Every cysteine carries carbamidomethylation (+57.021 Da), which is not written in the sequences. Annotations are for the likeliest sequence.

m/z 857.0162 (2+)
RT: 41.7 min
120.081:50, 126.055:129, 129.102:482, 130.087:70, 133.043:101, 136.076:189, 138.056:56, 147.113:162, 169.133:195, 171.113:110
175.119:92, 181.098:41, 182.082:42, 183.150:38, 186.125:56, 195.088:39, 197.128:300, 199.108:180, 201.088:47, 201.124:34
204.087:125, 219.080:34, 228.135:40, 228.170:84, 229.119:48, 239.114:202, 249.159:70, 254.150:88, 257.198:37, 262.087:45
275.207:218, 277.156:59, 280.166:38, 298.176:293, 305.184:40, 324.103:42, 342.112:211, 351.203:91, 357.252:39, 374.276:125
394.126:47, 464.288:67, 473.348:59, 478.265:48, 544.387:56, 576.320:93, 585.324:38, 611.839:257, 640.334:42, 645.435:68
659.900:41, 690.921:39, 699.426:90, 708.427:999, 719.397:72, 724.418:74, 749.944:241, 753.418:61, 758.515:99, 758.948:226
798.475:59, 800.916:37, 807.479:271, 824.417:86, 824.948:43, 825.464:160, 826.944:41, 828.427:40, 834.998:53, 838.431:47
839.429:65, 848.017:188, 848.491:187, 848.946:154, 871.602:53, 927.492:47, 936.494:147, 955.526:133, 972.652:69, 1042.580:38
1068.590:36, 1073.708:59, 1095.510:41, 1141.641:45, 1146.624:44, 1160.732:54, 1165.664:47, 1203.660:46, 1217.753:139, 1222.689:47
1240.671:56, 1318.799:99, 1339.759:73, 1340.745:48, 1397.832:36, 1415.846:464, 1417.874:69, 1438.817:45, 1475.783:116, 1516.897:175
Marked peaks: 129.102 (y1-H2O), 130.087 (y1-NH3), 147.113 (y1), 169.133 (a2), 171.113 (int AV), 181.098 (int PT-H2O), 197.128 (b2), 199.108 (int PT), 228.170 (int VK), 257.198 (y2-H2O), 275.207 (y2), 280.166 (b3-H2O), 298.176 (b3), 357.252 (y3-NH3), 374.276 (y3), 473.348 (y4), 478.265 (b5-H2O), 544.387 (y5), 640.334 (b7), 645.435 (y6), 659.900 (y13++), 699.426 (y14-H2O++), 708.427 (y14++), 749.944 (y15-H2O++), 758.515 (y7), 758.948 (y15++), 798.475 (y16-H2O++), 807.479 (y16++), 824.417 (b9-H2O), 848.017 (p-H2O++), 848.491 (p-NH3++), 871.602 (y8), 955.526 (b10), 972.652 (y9), 1068.590 (b11), 1073.708 (y10), 1160.732 (y11), 1217.753 (y12), 1222.689 (b13-H2O), 1240.671 (b13), 1318.799 (y13), 1339.759 (b14), 1397.832 (y14-H2O), 1415.846 (y14), 1438.817 (b15), 1516.897 (y15)
Likeliest peptide: VPTPTGSTTILTAVVKK
Probability correct: 0.90
PTMs: none
Elemental formula: C77H137N19O24
Calculated monoisotopic mass: 1712.0084 Da
Matched intensity: 62%
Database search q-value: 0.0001
Measured neutral mass: 1712.018 Da

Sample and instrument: Peptides were generated by digestion with trypsin.